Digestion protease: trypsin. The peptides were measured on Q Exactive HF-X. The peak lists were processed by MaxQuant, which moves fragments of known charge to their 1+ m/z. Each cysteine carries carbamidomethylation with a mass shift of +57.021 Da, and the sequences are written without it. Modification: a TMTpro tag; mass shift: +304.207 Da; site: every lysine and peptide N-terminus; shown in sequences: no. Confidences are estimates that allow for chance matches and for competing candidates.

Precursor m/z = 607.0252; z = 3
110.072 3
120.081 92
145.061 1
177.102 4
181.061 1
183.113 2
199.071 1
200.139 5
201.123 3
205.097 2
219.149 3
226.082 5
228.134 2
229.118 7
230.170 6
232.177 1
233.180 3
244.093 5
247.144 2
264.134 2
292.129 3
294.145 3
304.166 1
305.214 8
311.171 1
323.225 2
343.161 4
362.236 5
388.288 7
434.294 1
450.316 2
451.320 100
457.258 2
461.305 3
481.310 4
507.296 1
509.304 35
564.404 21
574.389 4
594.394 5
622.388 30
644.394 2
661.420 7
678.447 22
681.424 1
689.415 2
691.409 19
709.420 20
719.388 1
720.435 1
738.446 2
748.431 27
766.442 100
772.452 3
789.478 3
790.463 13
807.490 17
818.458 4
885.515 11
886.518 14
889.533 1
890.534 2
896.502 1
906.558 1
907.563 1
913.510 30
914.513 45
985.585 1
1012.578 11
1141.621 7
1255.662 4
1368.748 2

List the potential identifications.
1) GFISGFVENIK - 0.99

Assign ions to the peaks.
451.320 (y1+), 564.404 (y2+), 678.447 (y3+), 807.490 (y4+), 906.558 (y5+), 362.236 (b1+), 509.304 (b2+), 622.388 (b3+), 709.420 (b4+), 766.442 (b5+), 913.510 (b6+), 1012.578 (b7+), 1141.621 (b8+), 1255.662 (b9+), 1368.748 (b10+), 434.294 (y1-NH3+), 661.420 (y3-NH3+), 789.478 (y4-H2O+), 790.463 (y4-NH3+), 889.533 (y5-NH3+), 691.409 (b4-H2O+), 748.431 (b5-H2O+), 481.310 (a2+), 594.394 (a3+), 681.424 (a4+), 738.446 (a5+), 885.515 (a6+), 145.061 (int SG), 177.102 (int GF-CO), 183.113 (int IS-H2O), 200.139 (int NI-CO), 201.123 (int IS), 205.097 (int GF), 219.149 (int FV-CO), 226.082 (int EN-H2O), 228.134 (int NI), 229.118 (int VE), 244.093 (int EN), 247.144 (int FV), 292.129 (int SGF), 304.166 (int GFV), 343.161 (int VEN), 120.081 (imm F), 305.214 (cleaved tag)

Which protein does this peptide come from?
Mitochondrial import inner membrane translocase subunit TIM44 (TIMM44, A0A9F5MYG1), residues 48 to 58.